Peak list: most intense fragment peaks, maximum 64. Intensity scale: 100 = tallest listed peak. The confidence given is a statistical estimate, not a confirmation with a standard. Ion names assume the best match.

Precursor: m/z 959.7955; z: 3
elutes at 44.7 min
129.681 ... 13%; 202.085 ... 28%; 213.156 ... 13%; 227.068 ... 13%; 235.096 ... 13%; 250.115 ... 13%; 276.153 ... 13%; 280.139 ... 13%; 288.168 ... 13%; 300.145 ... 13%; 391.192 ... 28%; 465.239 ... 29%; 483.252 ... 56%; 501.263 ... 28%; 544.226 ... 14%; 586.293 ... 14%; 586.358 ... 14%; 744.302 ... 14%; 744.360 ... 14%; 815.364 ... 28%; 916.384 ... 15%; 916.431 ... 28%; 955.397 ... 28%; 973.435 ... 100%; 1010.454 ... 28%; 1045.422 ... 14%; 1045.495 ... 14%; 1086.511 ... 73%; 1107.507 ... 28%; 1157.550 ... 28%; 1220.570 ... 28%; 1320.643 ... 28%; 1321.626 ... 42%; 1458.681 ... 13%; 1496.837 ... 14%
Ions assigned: y8 973.435, y9 1086.511, b5-H2O 483.252, b2 202.085, b5 501.263, y6 815.364, y8-H2O 955.397, y10 1157.550, y2 276.153, b13 1458.681
Candidate peptides:
1. SNVTVIEDLEEQTVYALGTFNYDEK 90%
Theoretical neutral mass: 2876.3604 Da | Matched intensity: 46% | Bond coverage: 8 of 24 | Residues whose order the peaks leave open: S1-N2, V3-V5, I6-T13, V14-Y15, G18-T19, F20-D23, E24-K25

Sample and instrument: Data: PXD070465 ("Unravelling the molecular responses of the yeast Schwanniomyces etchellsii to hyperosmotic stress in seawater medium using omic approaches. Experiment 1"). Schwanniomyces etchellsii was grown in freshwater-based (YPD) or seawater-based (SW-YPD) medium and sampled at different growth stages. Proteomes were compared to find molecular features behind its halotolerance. Sample conditions: organism: Schwanniomyces etchellsii; strain: CECT 11406; material: yeast cells. Protease: trypsin. MS instrument: TripleTOF 6600+.